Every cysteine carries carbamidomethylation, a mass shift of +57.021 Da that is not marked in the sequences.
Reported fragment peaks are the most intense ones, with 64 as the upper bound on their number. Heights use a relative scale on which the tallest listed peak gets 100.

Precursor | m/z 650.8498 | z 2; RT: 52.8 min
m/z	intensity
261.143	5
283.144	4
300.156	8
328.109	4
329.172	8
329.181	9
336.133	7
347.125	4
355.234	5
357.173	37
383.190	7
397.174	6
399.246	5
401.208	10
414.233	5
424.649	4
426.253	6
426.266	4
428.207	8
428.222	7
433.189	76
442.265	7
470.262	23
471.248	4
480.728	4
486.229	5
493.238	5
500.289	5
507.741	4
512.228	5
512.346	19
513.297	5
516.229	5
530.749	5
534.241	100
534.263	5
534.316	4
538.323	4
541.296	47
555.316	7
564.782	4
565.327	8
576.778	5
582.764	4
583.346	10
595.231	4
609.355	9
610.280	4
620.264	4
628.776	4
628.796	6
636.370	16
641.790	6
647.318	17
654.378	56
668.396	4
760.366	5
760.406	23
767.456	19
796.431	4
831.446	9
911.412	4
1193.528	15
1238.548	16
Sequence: ADAVLALITPTTD (confidence 0.99)
Chemical formula: C57H97N13O21
Precursor error: -5.5 ppm
Backbone bonds with an ion: 6 of 12
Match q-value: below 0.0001
From protein: Multifunctional fatty acid oxidation complex subunit alpha FadJ (CCNA_00074, A0A0H3C4F3)
Residues: 384-396
Protein's organism: Caulobacter vibrioides
Precursor neutral mass: 1299.685 Da
Termini: one end was not made by the enzyme
Ions assigned: 300.156 = internal TPT | 329.181 = a4 | 355.234 = internal AVLA | 357.173 = b4 | 433.189 = y4 | 442.265 = a5 | 470.262 = b5 | 513.297 = a6 | 516.229 = y5-H2O | 534.241 = y5 | 541.296 = b6 | 636.370 = b7-H2O | 647.318 = y6 | 654.378 = b7 | 760.406 = y7 | 767.456 = b8 | 831.446 = y8

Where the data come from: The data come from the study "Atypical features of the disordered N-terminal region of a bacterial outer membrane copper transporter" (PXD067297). The sample was obtained from Caulobacter vibrioides NA1000. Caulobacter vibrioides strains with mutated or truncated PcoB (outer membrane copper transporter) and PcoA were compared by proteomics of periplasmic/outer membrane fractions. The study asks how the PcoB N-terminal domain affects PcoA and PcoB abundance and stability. The protease here was trypsin. Measured on timsTOF Pro.